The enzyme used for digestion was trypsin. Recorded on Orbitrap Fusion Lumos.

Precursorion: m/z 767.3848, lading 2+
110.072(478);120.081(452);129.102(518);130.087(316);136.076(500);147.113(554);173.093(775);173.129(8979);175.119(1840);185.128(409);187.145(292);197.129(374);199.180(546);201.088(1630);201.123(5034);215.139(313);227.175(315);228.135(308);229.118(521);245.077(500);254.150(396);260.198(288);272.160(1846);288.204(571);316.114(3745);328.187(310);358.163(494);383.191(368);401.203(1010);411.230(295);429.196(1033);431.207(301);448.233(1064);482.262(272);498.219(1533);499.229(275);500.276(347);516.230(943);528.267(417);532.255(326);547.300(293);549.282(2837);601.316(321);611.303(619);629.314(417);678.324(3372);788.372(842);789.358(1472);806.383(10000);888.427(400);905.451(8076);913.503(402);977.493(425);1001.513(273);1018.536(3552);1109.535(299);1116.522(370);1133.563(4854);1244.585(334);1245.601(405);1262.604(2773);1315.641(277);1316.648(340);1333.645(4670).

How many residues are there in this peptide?
The peptide is 13 residues long.

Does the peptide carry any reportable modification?
Yes, this peptide carries carbamidomethylation on C11.

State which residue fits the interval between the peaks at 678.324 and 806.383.
The residue mass of glutamine (Q) is 128.059, which matches the gap of 128.059.

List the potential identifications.
SIAEDLVQETC[Carbamidomethyl]LR (near certain, 99%)

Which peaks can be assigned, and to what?
806.383,y6
173.129,a2
905.451,y7
201.123,b2
1133.563,y9
1333.645,y11
316.114,AED internal
1018.536,y8
678.324,y5
549.282,y4
1262.604,y10
272.160,b3
175.119,y1
201.088,AE internal
498.219,b5-H2O
789.358,y6-NH3
448.233,y3
429.196,IAED internal
401.203,b4
516.230,b5
788.372,y6-H2O
173.093,AE-CO internal
611.303,b6-H2O
288.204,y2
229.118,DL internal
245.077,ED internal
358.163,EDL internal
629.314,b6
185.128,IA internal
888.427,y7-NH3
254.150,b3-H2O
383.191,b4-H2O
1316.648,y11-H2O M+1
1244.585,y10-H2O
532.255,y4-NH3
601.316,a6
328.187,DLV internal
228.135,VQ internal
431.207,y3-NH3
1315.641,y11-H2O
1001.513,y8-NH3